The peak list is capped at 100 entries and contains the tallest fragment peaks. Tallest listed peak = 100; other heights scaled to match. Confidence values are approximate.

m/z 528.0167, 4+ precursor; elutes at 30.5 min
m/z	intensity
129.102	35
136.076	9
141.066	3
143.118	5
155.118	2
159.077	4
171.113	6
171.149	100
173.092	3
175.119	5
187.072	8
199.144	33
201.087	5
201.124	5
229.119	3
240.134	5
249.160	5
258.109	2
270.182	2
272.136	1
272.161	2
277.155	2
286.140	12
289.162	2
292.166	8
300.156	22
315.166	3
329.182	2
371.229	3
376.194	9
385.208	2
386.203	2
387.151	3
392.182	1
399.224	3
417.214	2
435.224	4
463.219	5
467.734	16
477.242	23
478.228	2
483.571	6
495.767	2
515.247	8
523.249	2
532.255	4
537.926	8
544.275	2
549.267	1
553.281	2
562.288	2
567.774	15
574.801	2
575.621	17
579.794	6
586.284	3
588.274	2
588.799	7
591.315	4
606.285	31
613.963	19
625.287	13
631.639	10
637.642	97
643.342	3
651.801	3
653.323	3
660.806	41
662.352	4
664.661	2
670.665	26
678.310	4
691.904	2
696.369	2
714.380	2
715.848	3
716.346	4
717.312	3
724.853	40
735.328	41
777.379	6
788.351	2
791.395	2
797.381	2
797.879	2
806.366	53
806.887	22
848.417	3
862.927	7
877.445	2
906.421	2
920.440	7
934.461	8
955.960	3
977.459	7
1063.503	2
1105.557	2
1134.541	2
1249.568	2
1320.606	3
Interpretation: VVADLYKADAEKAEETSNR
Estimated confidence: almost certain
Chemical formula: C89H145N25O34; Monoisotopic mass: 2108.0386 Da; Precursor mass error: -0.4 ppm; Matched intensity: 83%; Source protein: Protein YdgH (ydgH, P76177)
Matched peaks: 171.149 a2, 637.642 y17+++, 806.366 y7, 660.806 y12++, 735.328 y6, 724.853 y13++, 199.144 b2, 606.285 y5, 670.665 y18+++, 477.242 y4, 300.156 internal ADL, 613.963 y16+++, 575.621 y15+++, 467.734 y8++, 567.774 y10++, 625.287 y11++, 286.140 internal VAD, 136.076 Imm-Y, 376.194 y3, 292.166 internal YK, 934.461 y8, 187.072 internal AD, 537.926 y14+++, 862.927 y15++, 920.440 y16++, 483.571 y13+++, 171.113 internal VA, 579.794 b11-NH3++, 249.160 internal LY-CO, 143.118 internal VA-CO, 463.219 internal ADLY, 201.124 internal DL-CO, 175.119 y1, 201.087 internal AE, 532.255 y9++, 716.346 y13-NH3++, 159.077 internal AD-CO, 955.960 y17++, 643.342 b6-H2O, 387.151 internal ADAE, 651.801 y12-H2O++, 399.224 internal VADL, 173.092 internal AE-CO, 1320.606 y12, 715.848 y13-H2O++, 229.119 internal DL, 717.312 y6-H2O, 315.166 internal KAD, 1249.568 y11, 588.274 y5-H2O, 1063.503 y9, 258.109 internal ADA, 797.879 y14-NH3++, 788.351 y7-H2O, 289.162 y2, 277.155 internal LY, 386.203 internal KADA, 1134.541 y10, 329.182 internal AEK, 270.182 b3, 797.381 y14-H2O++, 523.249 y9-H2O++, 478.228 internal YKAD, 385.208 b4, 392.182 internal DLY, 272.136 y2-NH3

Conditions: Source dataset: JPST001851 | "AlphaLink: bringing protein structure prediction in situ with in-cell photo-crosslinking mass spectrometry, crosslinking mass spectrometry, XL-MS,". Organism(s): Escherichia coli. Photo-leucine labelled E. coli UV-crosslinked in cells; membrane enrichment, SDS-PAGE in-gel trypsin digestion, SCX then SEC fractionation; C18 nanoLC on Orbitrap Fusion Lumos, DDA, decision-tree HCD, Orbitrap MS2. Recorded for this sample: run type: fraction series; strain: K12; material: cells; treatment: photo-leucine labelling and in-cell UV crosslinking; dose: 0.75 mM photo-leucine; time: 22 h growth; medium: M9 minimal medium with 0.2% glucose; extract: membrane fraction, crosslinked peptides enriched by SCX and SEC; fraction: SCX20_SEC10. Enzymatic digestion was performed using trypsin. Instrument used: Orbitrap Fusion Lumos.